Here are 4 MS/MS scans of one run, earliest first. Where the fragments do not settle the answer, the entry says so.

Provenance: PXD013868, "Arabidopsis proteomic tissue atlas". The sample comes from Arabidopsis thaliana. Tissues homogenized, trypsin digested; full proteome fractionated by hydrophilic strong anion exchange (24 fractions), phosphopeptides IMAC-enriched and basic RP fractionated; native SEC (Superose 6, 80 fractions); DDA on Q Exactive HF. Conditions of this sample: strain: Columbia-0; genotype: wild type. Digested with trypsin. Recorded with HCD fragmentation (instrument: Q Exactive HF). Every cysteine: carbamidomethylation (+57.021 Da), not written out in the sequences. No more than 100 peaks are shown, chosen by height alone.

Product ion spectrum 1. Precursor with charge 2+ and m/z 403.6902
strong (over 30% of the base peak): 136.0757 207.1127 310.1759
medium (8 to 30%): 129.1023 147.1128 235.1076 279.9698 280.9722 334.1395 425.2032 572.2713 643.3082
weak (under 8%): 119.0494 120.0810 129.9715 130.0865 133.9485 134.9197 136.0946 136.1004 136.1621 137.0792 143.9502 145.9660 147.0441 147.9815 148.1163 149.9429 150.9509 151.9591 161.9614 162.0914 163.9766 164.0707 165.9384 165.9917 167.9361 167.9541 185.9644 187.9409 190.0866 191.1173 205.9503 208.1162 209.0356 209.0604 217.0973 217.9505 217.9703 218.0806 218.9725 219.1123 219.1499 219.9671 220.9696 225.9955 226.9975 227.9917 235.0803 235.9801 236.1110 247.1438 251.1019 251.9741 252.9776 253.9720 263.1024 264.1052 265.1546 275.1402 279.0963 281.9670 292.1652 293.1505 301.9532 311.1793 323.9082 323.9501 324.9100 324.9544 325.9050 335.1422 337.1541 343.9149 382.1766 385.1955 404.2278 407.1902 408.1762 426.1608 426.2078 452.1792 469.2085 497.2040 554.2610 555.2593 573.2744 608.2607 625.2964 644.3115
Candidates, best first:
* SFFTGFT	30%
Neutral mass: 805.366 Da
Peak annotations: a2 = 207.1127, y5 = 572.2713, b2 = 235.1076, y4 = 425.2032, immonium F = 120.0810, y5 M+1 = 573.2744, a2 M+1 = 208.1162, y5-H2O = 554.2610, b2-H2O = 217.0973, y4 M+1 = 426.2078, y4-H2O = 407.1902, b2 M+1 = 236.1110, y5-H2O M+1 = 555.2593, b3 = 382.1766

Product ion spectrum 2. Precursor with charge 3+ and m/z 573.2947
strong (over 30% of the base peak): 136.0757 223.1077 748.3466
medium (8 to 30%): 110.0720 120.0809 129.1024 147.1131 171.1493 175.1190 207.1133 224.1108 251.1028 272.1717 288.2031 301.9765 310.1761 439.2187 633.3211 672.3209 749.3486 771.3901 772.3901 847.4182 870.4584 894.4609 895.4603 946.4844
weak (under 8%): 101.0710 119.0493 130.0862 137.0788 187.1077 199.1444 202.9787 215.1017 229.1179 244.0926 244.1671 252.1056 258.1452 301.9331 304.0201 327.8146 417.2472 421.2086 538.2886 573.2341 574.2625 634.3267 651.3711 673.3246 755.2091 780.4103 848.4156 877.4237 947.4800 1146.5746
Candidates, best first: unknown
Neutral mass: 1716.862 Da

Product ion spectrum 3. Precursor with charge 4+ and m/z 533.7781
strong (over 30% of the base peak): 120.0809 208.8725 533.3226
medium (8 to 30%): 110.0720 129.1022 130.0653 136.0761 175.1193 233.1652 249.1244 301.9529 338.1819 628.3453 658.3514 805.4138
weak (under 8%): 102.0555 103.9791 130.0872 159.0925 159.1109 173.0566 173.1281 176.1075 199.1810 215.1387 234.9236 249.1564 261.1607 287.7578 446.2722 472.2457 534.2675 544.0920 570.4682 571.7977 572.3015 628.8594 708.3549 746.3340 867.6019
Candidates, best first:
* FTNWGASIISLHFPDKNGK	90%
Formula: C99H146N26O27; Mass error: -0.8 ppm; Backbone bonds with an ion: 6 of 18; Neutral mass: 2131.083 Da
Peak annotations: immonium F = 120.0809, immonium H = 110.0720, y6 = 658.3514, y1-H2O = 129.1022, y11++ = 628.3453, int SLH = 338.1819, b2 = 249.1244, y7 = 805.4138, y10++ M+1 = 572.3015, b7-H2O = 746.3340, y10++ = 571.7977, y4 = 446.2722, y1-NH3 = 130.0872, immonium W = 159.0925

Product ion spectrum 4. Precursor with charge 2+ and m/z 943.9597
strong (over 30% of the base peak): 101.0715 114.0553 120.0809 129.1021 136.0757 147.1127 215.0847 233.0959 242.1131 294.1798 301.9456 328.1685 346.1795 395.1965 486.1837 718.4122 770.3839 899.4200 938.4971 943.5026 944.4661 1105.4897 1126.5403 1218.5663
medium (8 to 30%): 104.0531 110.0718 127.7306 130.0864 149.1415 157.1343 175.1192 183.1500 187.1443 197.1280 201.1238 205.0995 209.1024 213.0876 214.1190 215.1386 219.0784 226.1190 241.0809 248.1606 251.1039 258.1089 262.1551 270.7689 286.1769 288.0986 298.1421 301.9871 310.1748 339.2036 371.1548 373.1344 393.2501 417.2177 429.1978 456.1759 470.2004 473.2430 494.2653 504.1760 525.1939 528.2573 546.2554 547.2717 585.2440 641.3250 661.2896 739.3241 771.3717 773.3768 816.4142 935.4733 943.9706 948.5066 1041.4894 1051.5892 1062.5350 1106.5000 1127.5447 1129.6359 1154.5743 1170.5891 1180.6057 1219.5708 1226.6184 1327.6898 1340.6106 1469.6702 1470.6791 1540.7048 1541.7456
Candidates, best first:
* QENTSFELGYPDIFVK	95%
Formula: C87H127N19O28; Mass error: -2.6 ppm; Backbone bonds with an ion: 7 of 15; Neutral mass: 1885.905 Da
Peak annotations: immonium F = 120.0809, y6 = 718.4122, y1 = 147.1127, immonium Y = 136.0757, y1-H2O = 129.1021, a1 = 101.0715, y8 = 938.4971, b2 = 258.1089, y9 = 1051.5892, b2-NH3 = 241.0809, y1-NH3 = 130.0864, y3 = 393.2501, b4-NH3 = 456.1759, y11 = 1327.6898
Probable co-eluting peptide: MTLAEDVNLEEFVM(ox)TK, charge 2, m/z 943.45; its peaks: b2 = 233.0959, y2 = 248.1606, b3 = 346.1795, y3 = 395.1965, b4 = 417.2177, y4 = 494.2653, b5 = 546.2554, b6 = 661.2896, y7 = 899.4200, y9 = 1126.5403